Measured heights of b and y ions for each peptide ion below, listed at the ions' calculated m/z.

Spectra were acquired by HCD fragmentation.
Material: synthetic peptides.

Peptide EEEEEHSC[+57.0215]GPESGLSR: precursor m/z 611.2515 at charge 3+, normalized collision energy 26
[175.12,4%] y1
[259.09,24%] b2
[260.15,8%] y5^2
[262.15,11%] y2
[373.20,76%] y7^2
[375.24,11%] y3
[388.14,3%] b3
[401.71,22%] y8^2
[432.26,57%] y4
[481.72,4%] y9^2
[517.18,2%] b4
[519.29,100%] y5
[525.24,6%] y10^2
[544.19,1%] b9^2
[593.77,24%] y11^2
[648.33,35%] y6
[657.23,2%] b11^2
[658.29,33%] y12^2
[722.81,45%] y13^2
[745.38,37%] y7
[783.28,1%] b6
[787.33,91%] y14^2
[802.41,30%] y8
[851.85,12%] y15^2
[870.31,2%] b7
[962.44,6%] y9
[1030.34,1%] b8
[1049.47,9%] y10
[1087.36,4%] b9

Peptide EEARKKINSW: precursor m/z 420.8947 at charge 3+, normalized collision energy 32
[205.10,100%] y1
[259.09,9%] b2
[292.13,43%] y2
[371.71,7%] b6^2
[406.17,3%] y3
[428.26,10%] b7^2
[466.28,4%] y7^2
[486.23,11%] b4
[501.80,49%] y8^2
[528.79,59%] b9^2
[566.32,32%] y9^2
[614.33,17%] b5
[742.42,11%] b6
[775.45,2%] y6
[855.50,4%] b7

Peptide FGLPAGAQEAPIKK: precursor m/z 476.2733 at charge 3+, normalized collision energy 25
[147.11,2%] y1
[205.10,11%] b2
[243.18,1%] y4^2
[275.21,1%] y2
[278.69,1%] y5^2
[318.18,5%] b3
[343.22,1%] y6^2
[388.29,1%] y3
[407.25,1%] y7^2
[415.23,1%] b4
[442.76,1%] y8^2
[471.27,3%] y9^2
[485.34,5%] y4
[486.27,1%] b5
[506.79,4%] y10^2
[543.29,2%] b6
[555.32,100%] y11^2
[556.38,3%] y5
[611.86,8%] y12^2
[614.33,1%] b7
[640.37,12%] y13^2
[685.42,3%] y6
[742.39,1%] b8
[813.48,2%] y7
[871.43,1%] b9
[884.52,1%] y8
[941.54,2%] y9
[1012.58,1%] y10
[1109.63,1%] y11
[1152.60,1%] b12

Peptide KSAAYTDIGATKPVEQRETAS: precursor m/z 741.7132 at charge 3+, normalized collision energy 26
[177.09,1%] y2
[216.13,8%] b2
[287.17,4%] b3
[358.21,7%] b4
[454.23,1%] b9^2
[489.75,2%] b10^2
[508.75,34%] y9^2
[521.27,8%] b5
[540.27,3%] b11^2
[563.28,2%] y5
[572.80,9%] y10^2
[604.32,6%] b12^2
[622.32,3%] b6
[623.33,5%] y11^2
[652.85,5%] b13^2
[658.84,2%] y12^2
[687.35,8%] y13^2
[691.34,9%] y6
[702.38,2%] b14^2
[737.35,22%] b7
[743.90,43%] y14^2
[766.90,5%] b15^2
[801.41,6%] y15^2
[820.38,9%] y7
[850.43,11%] b8
[851.93,22%] y16^2
[907.45,7%] b9
[919.45,5%] y8
[933.47,26%] y17^2
[968.98,16%] y18^2
[978.49,20%] b10
[1004.50,30%] y19^2
[1016.50,100%] y9
[1024.03,2%] b19^2
[1048.02,69%] y20^2
[1079.54,24%] b11
[1144.60,5%] y10
[1207.63,7%] b12
[1245.64,2%] y11
[1373.70,2%] y13

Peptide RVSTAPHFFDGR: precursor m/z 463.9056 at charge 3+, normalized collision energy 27
[175.12,3%] y1
[232.14,61%] y2
[258.15,3%] b5^2
[306.68,6%] b6^2
[321.16,1%] y5^2
[347.17,7%] y3
[375.21,75%] b7^2
[389.69,7%] y6^2
[438.21,22%] y7^2
[444.26,6%] b4
[448.74,19%] b8^2
[473.73,1%] y8^2
[494.24,45%] y4
[515.29,100%] b5
[522.27,4%] b9^2
[567.77,1%] y10^2
[579.79,50%] b10^2
[608.30,3%] b11^2
[612.35,21%] b6
[617.30,5%] y11^2
[641.30,90%] y5
[749.41,8%] b7
[778.36,20%] y6
[875.42,5%] y7

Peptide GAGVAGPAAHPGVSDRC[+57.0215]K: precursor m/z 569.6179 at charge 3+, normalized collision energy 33
[129.07,8%] b2
[147.11,1%] y1
[186.09,24%] b3
[285.16,13%] b4
[307.14,2%] y2
[356.19,5%] b5
[395.20,1%] b10^2
[413.21,1%] b6
[459.73,9%] y8^2
[463.24,7%] y3
[528.26,9%] y9^2
[563.77,5%] y10^2
[578.27,1%] y4
[599.29,3%] y11^2
[647.82,37%] y12^2
[665.30,5%] y5
[676.33,54%] y13^2
[711.85,100%] y14^2
[761.38,4%] y15^2
[764.37,1%] y6
[789.89,15%] y16^2
[821.39,7%] y7
[918.45,90%] y8
[1055.51,13%] y9
[1126.54,4%] y10
[1197.58,1%] y11

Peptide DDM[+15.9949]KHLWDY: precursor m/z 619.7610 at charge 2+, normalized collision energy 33
[182.08,100%] y1
[231.06,40%] b2
[297.11,94%] y2
[378.10,14%] b3
[378.67,8%] b6^2
[471.71,46%] b7^2
[483.19,8%] y3
[504.73,24%] y7^2
[529.22,71%] b8^2
[562.25,20%] y8^2
[643.25,13%] b5
[733.33,10%] y5
[756.33,53%] b6
[861.43,14%] y6
[942.41,27%] b7
[1008.46,14%] y7
[1057.44,15%] b8

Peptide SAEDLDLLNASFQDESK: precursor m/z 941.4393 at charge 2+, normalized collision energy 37
[147.11,15%] y1
[159.08,100%] b2
[234.14,45%] y2
[288.12,36%] b3
[363.19,25%] y3
[403.15,73%] b4
[478.21,66%] y4
[516.23,20%] b5
[606.27,47%] y5
[631.26,28%] b6
[744.34,12%] b7
[753.34,49%] y6
[840.37,59%] y7
[857.43,2%] b8
[911.41,48%] y8
[1025.45,57%] y9
[1138.54,34%] y10
[1251.62,13%] y11
[1366.65,13%] y12
[1479.73,3%] y13
[1594.76,2%] y14

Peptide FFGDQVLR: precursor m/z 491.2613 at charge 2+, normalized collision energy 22
[175.12,3%] y1
[258.17,1%] y4^2
[288.20,3%] y2
[295.14,29%] b2
[344.19,1%] y6^2
[352.17,3%] b3
[387.27,3%] y3
[417.73,12%] y7^2
[467.19,3%] b4
[515.33,6%] y4
[595.25,1%] b5
[630.36,5%] y5
[687.38,100%] y6
[694.32,1%] b6
[807.40,1%] b7
[834.45,13%] y7

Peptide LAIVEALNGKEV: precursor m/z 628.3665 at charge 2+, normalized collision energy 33
[118.09,7%] y1
[185.13,100%] b2
[247.13,5%] y2
[298.21,59%] b3
[375.22,11%] y3
[397.28,9%] b4
[432.25,26%] y4
[526.32,6%] b5
[546.29,36%] y5
[597.36,13%] b6
[659.37,20%] y6
[730.41,38%] y7
[859.45,63%] y8
[958.52,61%] y9
[1071.60,21%] y10
[1138.65,7%] b11
[1142.64,12%] y11

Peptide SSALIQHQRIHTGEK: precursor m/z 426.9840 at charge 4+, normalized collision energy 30
[147.11,36%] y1
[175.07,32%] b2
[333.18,10%] y3
[434.22,9%] y4
[449.58,29%] y11^3
[484.77,16%] y8^2
[487.28,64%] y12^3
[510.95,55%] y13^3
[539.97,8%] y14^3
[553.30,70%] y9^2
[571.28,11%] y5
[617.33,66%] y10^2
[673.87,100%] y11^2
[730.41,34%] y12^2

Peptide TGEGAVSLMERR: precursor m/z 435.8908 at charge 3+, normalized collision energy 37
[159.08,66%] b2
[166.11,13%] y2^2
[175.12,100%] y1
[396.21,40%] y6^2
[445.75,28%] y7^2
[460.26,4%] y3
[481.27,17%] y8^2
[509.78,61%] y9^2
[602.81,46%] y11^2
[704.39,6%] y5
[791.42,17%] y6

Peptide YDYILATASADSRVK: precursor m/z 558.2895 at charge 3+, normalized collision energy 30
[147.11,10%] y1
[245.16,2%] y4^2
[246.18,2%] y2
[279.10,93%] b2
[338.19,2%] y6^2
[381.71,16%] y7^2
[402.28,1%] y3
[417.23,16%] y8^2
[442.16,36%] b3
[467.75,35%] y9^2
[489.31,39%] y4
[503.27,52%] y10^2
[555.24,7%] b4
[559.81,100%] y11^2
[604.34,28%] y5
[616.35,44%] y12^2
[668.33,4%] b5
[675.38,31%] y6
[697.89,73%] y13^2
[739.37,2%] b6
[755.40,48%] y14^2
[762.41,76%] y7
[833.45,52%] y8
[934.50,58%] y9
[1005.53,53%] y10
[1118.62,32%] y11